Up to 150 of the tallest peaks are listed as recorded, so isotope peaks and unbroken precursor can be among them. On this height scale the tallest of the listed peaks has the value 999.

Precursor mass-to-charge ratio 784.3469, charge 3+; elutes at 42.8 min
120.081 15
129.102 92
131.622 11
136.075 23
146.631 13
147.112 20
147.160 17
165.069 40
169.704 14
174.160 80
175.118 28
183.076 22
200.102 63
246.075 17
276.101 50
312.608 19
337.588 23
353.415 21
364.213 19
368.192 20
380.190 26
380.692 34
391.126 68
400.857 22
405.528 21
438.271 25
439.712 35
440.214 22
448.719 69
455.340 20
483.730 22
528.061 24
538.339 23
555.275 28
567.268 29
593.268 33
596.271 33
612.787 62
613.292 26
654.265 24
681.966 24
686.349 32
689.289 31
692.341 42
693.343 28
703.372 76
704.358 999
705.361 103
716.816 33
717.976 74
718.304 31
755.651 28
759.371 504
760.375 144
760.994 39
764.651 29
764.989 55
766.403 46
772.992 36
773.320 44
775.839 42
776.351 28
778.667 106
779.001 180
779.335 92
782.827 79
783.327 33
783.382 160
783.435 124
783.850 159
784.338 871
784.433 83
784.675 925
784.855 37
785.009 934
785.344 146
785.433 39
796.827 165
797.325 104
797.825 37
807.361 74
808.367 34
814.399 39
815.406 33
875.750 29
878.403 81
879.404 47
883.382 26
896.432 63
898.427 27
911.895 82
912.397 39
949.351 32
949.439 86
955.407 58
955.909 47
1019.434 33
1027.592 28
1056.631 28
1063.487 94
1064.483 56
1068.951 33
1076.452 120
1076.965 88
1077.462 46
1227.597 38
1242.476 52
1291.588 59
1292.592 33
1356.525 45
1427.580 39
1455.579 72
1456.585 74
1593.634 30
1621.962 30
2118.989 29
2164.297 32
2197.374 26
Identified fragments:
175.118 → y1
759.371 → y7
380.190 → y7²⁺
896.432 → y8
448.719 → y8²⁺
555.275 → y10²⁺
612.787 → y11²⁺
716.816 → y13²⁺
883.382 → y15²⁺
911.895 → y16²⁺
955.407 → y17²⁺
1019.434 → y18²⁺
1076.452 → y19²⁺
717.976 → y19³⁺
200.102 → b2
1242.476 → b11
1356.525 → b12
1455.579 → b13
796.827 → b14²⁺
439.712 → y8-H2O²⁺
183.076 → b2-NH3
778.667 → parent-NH3³⁺
784.338 → parent³⁺
120.081 → immonium F
440.214 → y8-H2O²⁺ 13C
613.292 → y11²⁺ 13C
718.304 → y19³⁺ 13C
760.375 → y7 13C
779.001 → parent-NH3³⁺ 13C
779.335 → parent-NH3³⁺ 13C2
784.675 → parent³⁺ 13C
785.009 → parent³⁺ 13C2
785.344 → parent³⁺ 13C3
797.325 → b14²⁺ 13C
797.825 → b14²⁺ 13C2
912.397 → y16²⁺ 13C
955.909 → y17²⁺ 13C
1456.585 → b13 13C
Putative peptide: AQNQSGWFADDNVHPNTTGNR with a sodium ion in place of a proton (+21.982 Da) (unlocalised)
Est. probability: 90%
Precursor neutral mass: 2350.019 Da

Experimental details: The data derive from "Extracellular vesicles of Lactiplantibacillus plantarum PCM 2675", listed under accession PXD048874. Enzymatic digestion was performed using trypsin. MS/MS acquired on Q Exactive HF.